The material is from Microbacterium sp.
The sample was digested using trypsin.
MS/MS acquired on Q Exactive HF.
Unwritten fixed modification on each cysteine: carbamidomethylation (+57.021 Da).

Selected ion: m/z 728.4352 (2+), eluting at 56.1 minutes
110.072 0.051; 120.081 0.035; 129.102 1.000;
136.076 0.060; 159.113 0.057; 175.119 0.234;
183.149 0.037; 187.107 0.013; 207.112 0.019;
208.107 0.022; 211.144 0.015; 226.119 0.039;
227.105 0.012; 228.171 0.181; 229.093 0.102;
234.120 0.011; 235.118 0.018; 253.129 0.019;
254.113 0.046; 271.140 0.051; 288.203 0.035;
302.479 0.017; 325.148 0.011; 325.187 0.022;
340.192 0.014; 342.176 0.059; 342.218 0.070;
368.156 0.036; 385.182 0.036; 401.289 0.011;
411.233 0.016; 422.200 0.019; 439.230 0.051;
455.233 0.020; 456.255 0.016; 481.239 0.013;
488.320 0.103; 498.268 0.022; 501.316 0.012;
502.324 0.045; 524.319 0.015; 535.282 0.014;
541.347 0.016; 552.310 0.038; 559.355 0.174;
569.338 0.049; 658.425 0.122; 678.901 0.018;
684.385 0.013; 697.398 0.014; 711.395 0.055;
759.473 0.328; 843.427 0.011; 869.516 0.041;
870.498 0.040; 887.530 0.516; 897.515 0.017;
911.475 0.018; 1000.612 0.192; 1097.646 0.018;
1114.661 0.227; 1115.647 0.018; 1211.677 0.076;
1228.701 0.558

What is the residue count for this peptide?
Number of residues: 13.

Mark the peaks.
175.119 (y1+ +R); 288.203 (y2+ +L); 401.289 (y3+ +L); 488.320 (y4+ +S); 559.355 (y5+ +A); 658.425 (y6+ +V); 759.473 (y7+ +T); 887.530 (y8+ +Q); 1000.612 (y9+ +L); 1114.661 (y10+ +N); 1228.701 (y11+ +N); 678.901 (y12++ +K); 228.171 (b2+ +VK); 456.255 (b4+ +NN); 569.338 (b5+ +L); 697.398 (b6+ +Q); 897.515 (b8+ +TV); 541.347 (y5-H2O+); 869.516 (y8-H2O+); 870.498 (y8-NH3+); 1211.677 (y11-NH3+); 211.144 (b2-NH3+); 325.187 (b3-NH3+); 439.230 (b4-NH3+); 552.310 (b5-NH3+); 229.093 (int NN); 342.176 (int NNL)

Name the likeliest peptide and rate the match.
VKNNLQTVASLLR - 99%

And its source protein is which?
histidine kinase (MTE01_03870, A0A4Y3QH12, Microbacterium testaceum), residues 306 to 318; it is shared, with other genes numbering 6.

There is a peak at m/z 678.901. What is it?
Identity of m/z 678.901: y12++ - the last 12 residues (KNNLQTVASLLR), charge 2+.

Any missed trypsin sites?
It contains 1, located after K2.

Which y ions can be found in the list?
y1, y2, y3, y4, y5, y6, y7, y8, y9, y10, y11 and y12.